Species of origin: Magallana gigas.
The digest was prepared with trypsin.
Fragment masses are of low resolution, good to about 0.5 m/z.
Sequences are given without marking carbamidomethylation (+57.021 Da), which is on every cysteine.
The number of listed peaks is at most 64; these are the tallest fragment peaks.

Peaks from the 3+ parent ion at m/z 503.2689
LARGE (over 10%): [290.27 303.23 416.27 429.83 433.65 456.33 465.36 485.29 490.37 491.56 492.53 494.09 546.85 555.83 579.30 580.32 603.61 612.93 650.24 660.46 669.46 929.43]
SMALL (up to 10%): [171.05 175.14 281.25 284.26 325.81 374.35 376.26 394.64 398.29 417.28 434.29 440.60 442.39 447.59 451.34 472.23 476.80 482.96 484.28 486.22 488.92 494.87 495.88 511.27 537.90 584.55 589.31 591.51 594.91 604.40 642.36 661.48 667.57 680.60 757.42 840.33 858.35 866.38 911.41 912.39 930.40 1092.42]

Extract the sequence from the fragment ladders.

The precursor's neutral mass is 1506.785 Da, given m/z 503.2689 and charge 3+.

y series, C-terminal end first, starting from the mass of water plus a proton (19.018):
y1 175.14: +156.12 = R
y2 303.23: +128.09 = K/Q
y3 416.27: +113.04 = L/I
y4 579.30: +163.03 = Y
y5 650.24: +70.94 = A
y7 866.38: +216.14 = a gap (could be D + T, or E + S, in either order)
What is left from the last y ion to MH+: 641.41 = residues left unassigned

b ladder (N-terminus first), start = proton (1.007):
b2 171.05: +170.04 = a gap (could be A + V, or G + L/I, in either order)
b3 284.26: +113.21 = L/I
b4 398.29: +114.03 = N
b5 511.27: +112.98 = L/I
b6 642.36: +131.09 = M
b7 757.42: +115.06 = D
b8 858.35: +100.93 = T
b9 929.43: +71.08 = A
b10 1092.42: +162.99 = Y
The gap from the last b ion to the whole peptide (MH+, less water) is 397.36, which corresponds to residues left unassigned

These singly charged ions give only part of the sequence: [gap 170.04]LNLMDTAYL(K/Q)R. Each L may be isoleucine.

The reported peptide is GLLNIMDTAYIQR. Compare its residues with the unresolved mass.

170.04 = GL (calculated 170.106)
Peptide mass: 1506.786 Da (calculated).

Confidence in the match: 99%
Interpreted peaks:
  175.14 y1 +R
  303.23 y2 +Q
  416.27 y3 +I
  579.30 y4 +Y
  290.27 y4++
  650.24 y5 +A
  325.81 y5++
  376.26 y6++ +T
  866.38 y7 +D
  433.65 y7++
  555.83 y9++ +IM
  612.93 y10++ +N
  669.46 y11++ +L
  171.05 b2 +GL
  284.26 b3 +L
  398.29 b4 +N
  511.27 b5 +I
  642.36 b6 +M
  757.42 b7 +D
  858.35 b8 +T
  429.83 b8++
  929.43 b9 +A
  465.36 b9++
  1092.42 b10 +Y
  490.37 y8-H2O++
  660.46 y11-H2O++
  911.41 b9-H2O
  456.33 b9-H2O++
  546.85 b10++ or y9-H2O++
  417.28 y3 isotope
  580.32 y4 isotope
  930.40 b9 isotope